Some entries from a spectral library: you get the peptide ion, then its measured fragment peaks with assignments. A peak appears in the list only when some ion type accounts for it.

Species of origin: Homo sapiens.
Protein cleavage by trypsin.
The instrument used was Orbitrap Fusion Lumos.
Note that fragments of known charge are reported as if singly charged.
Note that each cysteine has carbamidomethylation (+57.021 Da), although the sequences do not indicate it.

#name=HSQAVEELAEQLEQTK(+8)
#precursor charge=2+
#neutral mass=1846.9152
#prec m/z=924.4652
#MZ  RelativeIntensity %  label
110.071  3  H immonium
225.098  4  b2
256.175  1  y2
353.157  2  b3
424.194  2  b4
523.262  3  b5
626.357  2  y5
652.305  2  b6
781.345  2  b7
883.461  2  y7
894.433  3  b8
954.506  5  y8
965.473  1  b9
1067.583  3  y9
1196.631  2  y10
1325.670  3  y11
1335.650  1  b12
1424.742  4  y12
1495.773  2  y13
1623.833  2  y14
1847.925  100  parent
P(correct): 99%